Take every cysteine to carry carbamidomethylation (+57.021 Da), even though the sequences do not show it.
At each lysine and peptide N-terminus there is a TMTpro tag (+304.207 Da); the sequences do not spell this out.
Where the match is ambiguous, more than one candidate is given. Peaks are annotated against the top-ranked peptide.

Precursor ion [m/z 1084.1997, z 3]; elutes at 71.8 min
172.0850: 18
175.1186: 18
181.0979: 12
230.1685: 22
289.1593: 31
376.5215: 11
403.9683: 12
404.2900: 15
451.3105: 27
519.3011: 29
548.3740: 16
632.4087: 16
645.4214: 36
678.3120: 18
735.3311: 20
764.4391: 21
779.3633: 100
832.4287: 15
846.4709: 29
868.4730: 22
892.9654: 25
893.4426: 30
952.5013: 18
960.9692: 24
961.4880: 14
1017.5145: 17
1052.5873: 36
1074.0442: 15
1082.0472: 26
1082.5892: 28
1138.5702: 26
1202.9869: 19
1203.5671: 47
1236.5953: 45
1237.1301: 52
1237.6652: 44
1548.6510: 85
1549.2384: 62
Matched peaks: 175.12 [y1], 289.16 [y3], 678.31 [y6], 779.36 [y7], 892.97 [y17++], 1138.57 [y21++], 404.29 [b1], 519.30 [b2], 846.47 [b5], 868.47 [b12++], 961.49 [b14++], 1082.05 [b17++], 952.50 [b14-H2O++]
Candidate peptides:
- VDLVDENFTELRGEIAGPPDTPYEGGR (probable, 90%)
Modifications: only the fixed ones
Elemental formula: C136[13C]7H221N35[15N]2O49
Theoretical neutral mass: 3249.6114 Da
Share of listed intensity explained: 34%
Neutral mass: 3249.577 Da

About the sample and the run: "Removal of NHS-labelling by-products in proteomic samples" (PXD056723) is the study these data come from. The study covers Homo sapiens and Bos taurus. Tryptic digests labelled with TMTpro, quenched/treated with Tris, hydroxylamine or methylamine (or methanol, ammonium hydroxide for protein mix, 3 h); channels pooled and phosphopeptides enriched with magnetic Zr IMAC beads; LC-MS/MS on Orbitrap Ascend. Experimental condition: strain: Expi293; material: cell line tryptic peptides; treatment: Tris quench. The digest was prepared with trypsin. Instrument used: Orbitrap Ascend. Fragmentation used: HCD.